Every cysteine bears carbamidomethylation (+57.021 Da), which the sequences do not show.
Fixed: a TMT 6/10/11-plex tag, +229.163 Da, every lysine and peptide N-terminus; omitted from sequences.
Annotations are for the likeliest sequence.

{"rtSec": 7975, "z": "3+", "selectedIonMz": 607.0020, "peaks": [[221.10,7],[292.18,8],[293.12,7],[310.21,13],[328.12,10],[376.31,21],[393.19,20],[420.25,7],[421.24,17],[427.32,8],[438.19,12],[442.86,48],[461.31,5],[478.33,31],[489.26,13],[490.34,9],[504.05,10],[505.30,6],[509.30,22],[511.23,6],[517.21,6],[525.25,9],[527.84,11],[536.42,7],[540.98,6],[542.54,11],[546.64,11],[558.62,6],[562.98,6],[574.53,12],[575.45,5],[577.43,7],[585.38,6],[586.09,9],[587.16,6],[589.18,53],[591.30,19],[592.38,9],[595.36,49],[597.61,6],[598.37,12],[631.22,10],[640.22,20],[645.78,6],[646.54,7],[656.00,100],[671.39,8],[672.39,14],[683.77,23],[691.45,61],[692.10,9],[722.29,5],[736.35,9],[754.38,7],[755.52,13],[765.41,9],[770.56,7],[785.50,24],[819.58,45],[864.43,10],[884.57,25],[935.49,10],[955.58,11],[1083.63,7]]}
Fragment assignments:
b10++: 656.00
b11++: 691.45
b6++: 442.86
b13++: 819.58
b7++: 478.33
b6: 884.57
b5: 785.50
y4: 509.30
y5-NH3: 591.30
b4: 672.39
y2: 310.21
b12++: 755.52
y3: 438.19
b8++: 542.54
b7: 955.58
y7: 864.43
y8: 935.49
y5-NH3 M+1: 592.38
y6: 736.35
y2-H2O: 292.18
y3-H2O: 420.25
b8: 1083.63
b9-H2O++: 597.61
Shortlist: {"INSQLVAQQVAQQY": "confident, 99%"}
Formula: C77[13C]4H132N21[15N]O25
Monoisotopic mass: 1817.9839 Da
Precursor mass error: +0.2 ppm
Share of listed intensity explained: 52%
Backbone bonds with an ion: 9 of 13
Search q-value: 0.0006
Protein match: RING1 and YY1-binding protein (RYBP, Q8N488)
Protein positions: 57-70
Species: Homo sapiens
Precursor neutral mass: 1817.984 Da
Cleavage: one end was not made by the enzyme

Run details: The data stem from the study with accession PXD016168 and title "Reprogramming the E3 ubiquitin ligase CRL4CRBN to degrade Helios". Derived from Homo sapiens. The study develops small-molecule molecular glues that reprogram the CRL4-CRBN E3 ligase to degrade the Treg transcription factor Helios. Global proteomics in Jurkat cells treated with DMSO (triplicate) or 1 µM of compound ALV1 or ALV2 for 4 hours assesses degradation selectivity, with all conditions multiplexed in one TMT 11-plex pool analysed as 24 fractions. Recorded for this sample: run type: fraction series; strain: Jurkat; material: cells; health: T-cell acute lymphoblastic leukemia cell line; time: 4 hours; tmt channels: vehicle (DMSO) x3, ALV1 1 µM, ALV2 1 µM; fraction: 7. Protease used: trypsin. Peptides were fragmented with CID and the spectra were recorded on Orbitrap Fusion Lumos. The fragment scans are low resolution (about ±0.5 m/z).